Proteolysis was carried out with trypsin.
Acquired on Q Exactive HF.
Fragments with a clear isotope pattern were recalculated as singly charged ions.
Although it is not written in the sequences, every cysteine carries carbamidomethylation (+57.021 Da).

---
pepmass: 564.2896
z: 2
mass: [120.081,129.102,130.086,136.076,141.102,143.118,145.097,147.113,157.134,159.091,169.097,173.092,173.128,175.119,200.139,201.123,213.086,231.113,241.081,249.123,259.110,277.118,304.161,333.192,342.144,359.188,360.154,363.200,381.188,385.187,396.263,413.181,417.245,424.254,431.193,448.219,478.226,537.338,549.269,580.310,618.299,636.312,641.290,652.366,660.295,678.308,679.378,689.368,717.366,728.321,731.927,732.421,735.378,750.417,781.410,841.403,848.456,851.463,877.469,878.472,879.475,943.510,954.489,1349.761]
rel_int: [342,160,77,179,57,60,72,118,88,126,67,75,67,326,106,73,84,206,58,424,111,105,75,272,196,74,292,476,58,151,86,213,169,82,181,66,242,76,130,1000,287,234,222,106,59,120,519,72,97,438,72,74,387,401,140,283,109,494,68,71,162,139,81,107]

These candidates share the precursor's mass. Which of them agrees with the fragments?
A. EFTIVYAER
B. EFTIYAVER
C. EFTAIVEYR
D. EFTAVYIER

The answer is D, EFTAVYIER. Count of matched b and y ions: 5 for A, 5 for B, 5 for C and 8 for D.

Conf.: high
Ion assignments:
| m/z | ion |
|---|---|
| 120.081 | imm(F) |
| 136.076 | imm(Y) |
| 175.119 | y1 |
| 249.123 | a2 |
| 259.110 | b2-H2O |
| 277.118 | b2 |
| 304.161 | y2 |
| 360.154 | b3-H2O |
| 417.245 | y3 |
| 431.193 | b4-H2O |
| 580.310 | y4 |
| 679.378 | y5 |
| 750.417 | y6 |
| 851.463 | y7 |